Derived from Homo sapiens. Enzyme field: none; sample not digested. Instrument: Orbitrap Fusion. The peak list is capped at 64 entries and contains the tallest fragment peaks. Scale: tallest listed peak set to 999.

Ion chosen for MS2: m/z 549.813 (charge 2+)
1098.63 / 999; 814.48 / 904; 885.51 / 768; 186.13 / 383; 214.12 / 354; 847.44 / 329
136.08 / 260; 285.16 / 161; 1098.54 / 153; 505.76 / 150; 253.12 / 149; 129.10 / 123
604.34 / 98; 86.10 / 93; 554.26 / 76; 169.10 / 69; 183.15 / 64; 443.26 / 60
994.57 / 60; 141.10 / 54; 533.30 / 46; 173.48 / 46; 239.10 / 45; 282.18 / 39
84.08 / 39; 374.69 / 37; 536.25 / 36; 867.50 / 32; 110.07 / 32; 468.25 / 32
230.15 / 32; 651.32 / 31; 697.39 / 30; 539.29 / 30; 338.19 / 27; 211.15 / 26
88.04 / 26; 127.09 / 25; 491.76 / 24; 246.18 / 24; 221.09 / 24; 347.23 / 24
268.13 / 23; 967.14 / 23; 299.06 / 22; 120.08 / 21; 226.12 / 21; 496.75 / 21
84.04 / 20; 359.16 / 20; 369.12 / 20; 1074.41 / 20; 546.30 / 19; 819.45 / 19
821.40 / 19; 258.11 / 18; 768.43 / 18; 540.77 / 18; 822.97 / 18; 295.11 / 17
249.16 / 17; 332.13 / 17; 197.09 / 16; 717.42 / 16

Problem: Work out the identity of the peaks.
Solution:
y2 +KV	246.18
y3 +T	347.23
y5 +GE	533.30
y6 +A	604.34
y7 +I	717.42
y8 +P	814.48
y9 +A	885.51
y9²⁺	443.26
b2 +NV	214.12
b3 +A	285.16
y9-H2O	867.50
b2-NH3	197.09
b3-NH3	268.13
a2	186.13
precursor	1098.63
AP-CO internal	141.10
AP internal	169.10
PI-CO internal	183.15
PI internal	211.15
TK internal	230.15
AGE internal	258.11
API internal	282.18
AGET internal	359.16
PIAGE internal	468.25
immonium E-H2O	84.04
immonium K-NH3	84.08
immonium L/I	86.10

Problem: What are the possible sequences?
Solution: NVAPIAGETKV
Probability correct: 99%
Next best: none
Likely also present: SLHSEPPVYA (2+, m/z 550.28): y2 253.12, b3 338.19, y5 546.30, b5 554.26, b6 651.32, b8 847.44